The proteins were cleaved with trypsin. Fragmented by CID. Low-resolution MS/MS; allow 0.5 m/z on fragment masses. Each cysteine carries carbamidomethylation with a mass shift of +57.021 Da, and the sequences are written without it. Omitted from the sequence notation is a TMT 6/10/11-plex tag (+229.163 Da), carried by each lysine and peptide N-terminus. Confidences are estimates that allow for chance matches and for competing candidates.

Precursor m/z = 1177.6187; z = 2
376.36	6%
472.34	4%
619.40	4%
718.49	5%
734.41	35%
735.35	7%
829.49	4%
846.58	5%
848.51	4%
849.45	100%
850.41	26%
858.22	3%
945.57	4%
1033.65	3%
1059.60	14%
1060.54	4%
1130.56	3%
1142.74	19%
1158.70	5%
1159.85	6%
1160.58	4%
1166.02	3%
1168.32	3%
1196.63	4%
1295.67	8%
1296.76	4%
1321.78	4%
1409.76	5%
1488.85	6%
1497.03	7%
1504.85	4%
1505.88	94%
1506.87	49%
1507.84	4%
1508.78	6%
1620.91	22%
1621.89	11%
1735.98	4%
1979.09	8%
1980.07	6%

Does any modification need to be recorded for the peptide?
No, there is none to report.

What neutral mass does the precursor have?
Using (m/z − 1.00728) × 2, the mass is 2353.223 Da.

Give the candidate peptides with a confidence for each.
ELFDDPSYVNVQNLDK [99%]

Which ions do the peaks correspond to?
376.36: y1 | 472.34: b2 | 619.40: b3 | 718.49: y4 | 734.41: b4 | 735.35: b4 isotope | 829.49: y5-NH3 | 846.58: y5 | 849.45: b5 | 850.41: b5 isotope | 945.57: y6 | 1033.65: b7 | 1059.60: y7 | 1060.54: y7 isotope | 1158.70: y8 | 1196.63: b8 | 1295.67: b9 | 1296.76: b9 isotope | 1321.78: y9 | 1409.76: b10 | 1488.85: y11-NH3 | 1505.88: y11 | 1506.87: y11 isotope | 1508.78: b11 | 1620.91: y12 | 1621.89: y12 isotope | 1735.98: y13

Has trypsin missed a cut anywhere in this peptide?
No.